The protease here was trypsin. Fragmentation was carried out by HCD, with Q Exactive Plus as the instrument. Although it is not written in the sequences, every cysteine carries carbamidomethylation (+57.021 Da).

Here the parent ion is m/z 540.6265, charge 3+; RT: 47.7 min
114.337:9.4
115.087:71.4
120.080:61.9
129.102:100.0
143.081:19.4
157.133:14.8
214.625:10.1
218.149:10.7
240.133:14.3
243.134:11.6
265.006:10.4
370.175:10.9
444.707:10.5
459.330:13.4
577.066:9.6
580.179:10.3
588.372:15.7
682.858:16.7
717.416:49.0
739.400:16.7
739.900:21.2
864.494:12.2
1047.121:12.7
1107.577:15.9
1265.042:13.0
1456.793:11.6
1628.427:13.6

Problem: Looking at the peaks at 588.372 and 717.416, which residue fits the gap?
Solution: Taking the difference yields 129.044, in agreement with glutamate (E), residue mass 129.043.

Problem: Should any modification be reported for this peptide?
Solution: No.

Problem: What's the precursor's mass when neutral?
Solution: M = (m/z − 1.00728) × 3 = 1618.858 Da.

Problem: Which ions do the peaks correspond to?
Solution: 218.149 is y2+; 459.330 is y4+; 588.372 is y5+; 717.416 is y6+; 864.494 is y7+; 1107.577 is y9+; 682.858 is y11++; 739.400 is y12++; 143.081 is b2+; 129.102 is y1-H2O+; 115.087 is a2+; 243.134 is int. IE; 120.080 is immonium F; 739.900 is y12++ isotope

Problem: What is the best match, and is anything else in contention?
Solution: AAIEKNEFEEIKAK - 99%

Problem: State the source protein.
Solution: Chaperone protein DnaK (dnaK, P17820, Bacillus subtilis), residues 544 to 557.

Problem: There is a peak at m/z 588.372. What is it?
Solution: m/z 588.372 is y5+: the last 5 residues (EIKAK), charge 1+.